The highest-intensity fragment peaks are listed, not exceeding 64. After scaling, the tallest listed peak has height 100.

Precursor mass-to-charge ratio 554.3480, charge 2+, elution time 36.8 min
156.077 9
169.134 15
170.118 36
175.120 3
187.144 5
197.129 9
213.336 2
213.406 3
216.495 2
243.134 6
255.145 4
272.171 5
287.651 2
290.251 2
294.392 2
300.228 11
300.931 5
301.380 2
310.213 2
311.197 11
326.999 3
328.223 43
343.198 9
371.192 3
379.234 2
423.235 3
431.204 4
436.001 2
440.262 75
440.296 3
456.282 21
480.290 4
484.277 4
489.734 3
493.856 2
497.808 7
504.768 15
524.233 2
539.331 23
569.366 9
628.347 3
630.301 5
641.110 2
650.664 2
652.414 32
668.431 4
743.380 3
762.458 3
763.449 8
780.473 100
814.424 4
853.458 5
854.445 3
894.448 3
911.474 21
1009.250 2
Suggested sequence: LK(+86.04)QLVPAPR
Probability: 0.90
Modified residues: hydroxyisobutyrylation on K2
Elemental formula: C51H90N14O13
Monoisotopic mass: 1106.6812 Da
Explained intensity: 69%
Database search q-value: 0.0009
Residues whose order the peaks leave open: P6-A7
Peak annotations: 780.473 (y7), 440.262 (y4), 328.223 (b2), 652.414 (y6), 539.331 (y5), 456.282 (b3), 169.134 (VP-CO internal), 311.197 (b2-NH3), 300.228 (a2), 343.198 (K(+86.04)Q internal), 197.129 (VP internal), 569.366 (b4), 763.449 (y7-NH3), 497.808 (y8^2+), 272.171 (y2), 668.431 (b5), 255.145 (y2-NH3), 175.120 (y1), 423.235 (y4-NH3), 310.213 (b2-H2O)

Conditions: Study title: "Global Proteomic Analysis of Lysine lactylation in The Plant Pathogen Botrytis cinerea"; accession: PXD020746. Sample details: organism: Botrytis cinerea; strain: B05.10; material: mycelium; genotype: wild type; medium: YEPD; extract: anti-lactyllysine enriched tryptic peptides. Proteolytic enzyme: trypsin. MS/MS on Q Exactive HF, fragmentation by HCD.